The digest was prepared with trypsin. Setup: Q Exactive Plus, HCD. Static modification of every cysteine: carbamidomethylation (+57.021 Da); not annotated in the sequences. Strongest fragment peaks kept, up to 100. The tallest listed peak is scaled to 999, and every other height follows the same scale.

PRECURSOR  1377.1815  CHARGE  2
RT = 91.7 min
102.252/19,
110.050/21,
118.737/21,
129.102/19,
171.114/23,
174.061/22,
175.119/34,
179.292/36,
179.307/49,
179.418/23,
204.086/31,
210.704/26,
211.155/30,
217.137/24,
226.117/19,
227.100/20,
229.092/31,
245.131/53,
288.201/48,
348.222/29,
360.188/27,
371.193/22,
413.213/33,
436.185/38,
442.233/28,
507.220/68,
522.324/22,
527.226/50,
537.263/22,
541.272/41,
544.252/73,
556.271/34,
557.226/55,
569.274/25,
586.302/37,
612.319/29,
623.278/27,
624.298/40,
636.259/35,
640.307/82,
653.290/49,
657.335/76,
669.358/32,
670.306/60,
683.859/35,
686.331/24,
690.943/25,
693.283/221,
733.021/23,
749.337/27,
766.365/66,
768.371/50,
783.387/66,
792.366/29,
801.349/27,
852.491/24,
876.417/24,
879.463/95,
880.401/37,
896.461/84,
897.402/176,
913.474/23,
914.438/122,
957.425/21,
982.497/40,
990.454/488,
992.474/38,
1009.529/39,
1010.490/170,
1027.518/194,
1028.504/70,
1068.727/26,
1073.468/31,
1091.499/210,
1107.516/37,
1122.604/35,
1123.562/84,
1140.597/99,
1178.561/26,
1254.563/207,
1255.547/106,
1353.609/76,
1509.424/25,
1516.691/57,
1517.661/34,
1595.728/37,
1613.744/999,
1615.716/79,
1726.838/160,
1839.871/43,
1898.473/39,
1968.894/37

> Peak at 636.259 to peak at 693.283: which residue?
Peak-to-peak difference 57.024; matches glycine (G), residue mass 57.021.

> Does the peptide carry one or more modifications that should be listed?
The answer is no.

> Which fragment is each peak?
y3 (436.185), y4 (507.220), y5 (636.259), y6 (693.283), y9 (990.454), y10 (1091.499), y11 (1254.563), y12 (1353.609), y13 (1516.691), y14 (1613.744), y15 (1726.838), b2 (245.131), b5 (586.302), b6 (657.335), b8 (914.438), b9 (1027.518), b10 (1140.597), y1-H2O (129.102), y14-H2O (1595.728), b5-NH3 (569.274), b6-NH3 (640.307), b7-NH3 (768.371), b8-NH3 (897.402), b9-NH3 (1010.490), b10-H2O (1122.604), b10-NH3 (1123.562), a2 (217.137), internal NN (229.092), internal PYV (360.188), internal QEL (371.193), internal INNA (413.213), internal PYVYT (624.298)

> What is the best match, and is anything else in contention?
LMINNAQELLPYVYTPTVGEACEK [0.99]

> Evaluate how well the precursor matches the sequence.
Calc. m/z 1377.1799, error +1.2 ppm.

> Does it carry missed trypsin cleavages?
No site was missed.